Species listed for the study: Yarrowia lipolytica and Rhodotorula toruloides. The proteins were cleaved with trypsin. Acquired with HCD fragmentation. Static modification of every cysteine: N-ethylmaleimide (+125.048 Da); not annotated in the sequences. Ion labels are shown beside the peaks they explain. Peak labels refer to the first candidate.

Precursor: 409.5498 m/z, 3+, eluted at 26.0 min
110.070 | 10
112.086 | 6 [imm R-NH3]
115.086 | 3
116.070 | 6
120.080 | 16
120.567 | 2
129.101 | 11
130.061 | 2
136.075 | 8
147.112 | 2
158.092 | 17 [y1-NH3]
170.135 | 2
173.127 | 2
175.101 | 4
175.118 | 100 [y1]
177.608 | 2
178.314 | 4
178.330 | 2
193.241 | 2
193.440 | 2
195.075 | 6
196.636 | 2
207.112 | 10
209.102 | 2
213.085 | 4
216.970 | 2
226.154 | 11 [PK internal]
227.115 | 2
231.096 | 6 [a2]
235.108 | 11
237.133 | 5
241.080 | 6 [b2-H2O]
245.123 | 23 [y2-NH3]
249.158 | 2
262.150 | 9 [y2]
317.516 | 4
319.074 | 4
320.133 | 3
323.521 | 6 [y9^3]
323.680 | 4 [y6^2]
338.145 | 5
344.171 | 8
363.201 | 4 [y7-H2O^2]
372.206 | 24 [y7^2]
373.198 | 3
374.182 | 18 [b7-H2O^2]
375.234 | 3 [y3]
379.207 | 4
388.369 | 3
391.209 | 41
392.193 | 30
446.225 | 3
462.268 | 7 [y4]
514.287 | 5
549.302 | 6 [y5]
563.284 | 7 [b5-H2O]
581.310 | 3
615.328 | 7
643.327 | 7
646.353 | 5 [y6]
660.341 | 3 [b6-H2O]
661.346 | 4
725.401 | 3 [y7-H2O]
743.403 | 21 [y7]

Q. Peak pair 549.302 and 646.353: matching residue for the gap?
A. That is a gap of 97.051, so it matches proline (P) (residue mass 97.053).

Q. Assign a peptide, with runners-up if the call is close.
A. EEPKPPSSLSR - very strong